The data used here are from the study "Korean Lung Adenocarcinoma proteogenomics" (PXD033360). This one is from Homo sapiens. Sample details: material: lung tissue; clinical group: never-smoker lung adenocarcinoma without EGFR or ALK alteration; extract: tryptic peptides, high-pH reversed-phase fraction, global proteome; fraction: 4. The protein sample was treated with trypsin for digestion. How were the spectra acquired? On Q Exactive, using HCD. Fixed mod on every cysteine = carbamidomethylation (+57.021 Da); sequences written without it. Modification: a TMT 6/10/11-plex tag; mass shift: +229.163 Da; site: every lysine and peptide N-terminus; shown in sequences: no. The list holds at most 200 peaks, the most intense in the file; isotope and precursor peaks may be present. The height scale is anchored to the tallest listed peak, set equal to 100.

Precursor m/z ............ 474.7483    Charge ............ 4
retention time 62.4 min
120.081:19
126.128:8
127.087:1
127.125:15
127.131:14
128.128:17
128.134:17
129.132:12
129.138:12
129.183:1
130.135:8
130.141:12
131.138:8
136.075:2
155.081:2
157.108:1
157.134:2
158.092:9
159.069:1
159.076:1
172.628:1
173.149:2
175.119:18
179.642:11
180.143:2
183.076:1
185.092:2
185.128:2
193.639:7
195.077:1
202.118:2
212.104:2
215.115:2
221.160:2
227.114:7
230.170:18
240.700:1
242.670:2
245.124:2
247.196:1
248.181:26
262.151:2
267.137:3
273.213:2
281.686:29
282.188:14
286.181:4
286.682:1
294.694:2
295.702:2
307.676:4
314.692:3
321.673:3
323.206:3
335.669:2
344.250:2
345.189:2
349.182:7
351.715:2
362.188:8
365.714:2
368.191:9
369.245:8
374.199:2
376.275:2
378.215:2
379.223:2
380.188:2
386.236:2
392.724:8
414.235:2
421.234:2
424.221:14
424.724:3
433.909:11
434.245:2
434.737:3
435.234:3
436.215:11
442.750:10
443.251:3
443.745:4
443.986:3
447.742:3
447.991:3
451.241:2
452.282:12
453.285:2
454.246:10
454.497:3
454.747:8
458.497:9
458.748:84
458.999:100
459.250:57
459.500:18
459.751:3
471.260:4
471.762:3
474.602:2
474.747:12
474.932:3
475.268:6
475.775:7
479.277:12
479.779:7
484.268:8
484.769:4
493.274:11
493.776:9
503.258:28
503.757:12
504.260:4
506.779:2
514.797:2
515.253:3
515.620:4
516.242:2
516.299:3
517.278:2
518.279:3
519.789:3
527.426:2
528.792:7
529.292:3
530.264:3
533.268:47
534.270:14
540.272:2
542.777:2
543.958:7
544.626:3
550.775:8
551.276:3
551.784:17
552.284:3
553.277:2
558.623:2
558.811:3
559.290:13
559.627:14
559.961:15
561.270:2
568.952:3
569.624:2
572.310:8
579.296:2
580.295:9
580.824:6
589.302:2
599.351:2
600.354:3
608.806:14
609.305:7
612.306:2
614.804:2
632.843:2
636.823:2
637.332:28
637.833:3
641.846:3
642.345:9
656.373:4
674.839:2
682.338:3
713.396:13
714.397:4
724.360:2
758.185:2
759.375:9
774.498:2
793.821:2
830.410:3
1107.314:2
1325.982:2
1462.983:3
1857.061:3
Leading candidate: RM(ox)FGGPGTASRPSSSR (0.99)
Elemental formula: C75[13C]4H131N26[15N]O25S
Theoretical neutral mass: 1894.9635 Da
Error: +0.3 ppm
Share of listed intensity explained: 54%
Bond coverage: 13 of 15
Protein's organism: Homo sapiens
Neutral mass: 1894.964 Da
Residues the ladder does not order: G7-T8, A9-S10
Interpreted peaks: 120.08 is imm. F, 126.13 is tag reporter, 127.13 is tag reporter, 127.13 is tag reporter, 128.13 is tag reporter, 128.13 is tag reporter, 129.13 is tag reporter, 129.14 is tag reporter, 130.14 is tag reporter, 130.14 is tag reporter, 131.14 is tag reporter, 157.11 is y1-H2O, 158.09 is y1-NH3, 175.12 is y1, 193.64 is b1++, 212.10 is internal-GGP, 230.17 is tag ion, 245.12 is y2-NH3, 262.15 is y2, 267.14 is y5++, 345.19 is y6++, 349.18 is y3, 368.19 is y11+++, 380.19 is y7-NH3++, 424.22 is y8++, 424.72 is y8++ iso1, 436.22 is y4, 458.75 is precursor-CH4SO++++, 459.00 is precursor-CH4SO++++ iso1, 459.25 is precursor-CH4SO++++ iso2, 459.50 is precursor-CH4SO++++ iso3, 474.75 is precursor++++, 503.26 is y10++, 503.76 is y10++ iso1, 504.26 is y10++ iso2, 515.25 is y5-H2O, 516.24 is y5-NH3, 533.27 is y5, 534.27 is y5 iso1, 542.78 is y11-H2O++, 551.78 is y11++, 552.28 is y11++ iso1, 580.30 is y12++, 608.81 is y13++, 609.31 is y13++ iso1, 682.34 is y14++, 759.38 is y7-NH3, 830.41 is y8-NH3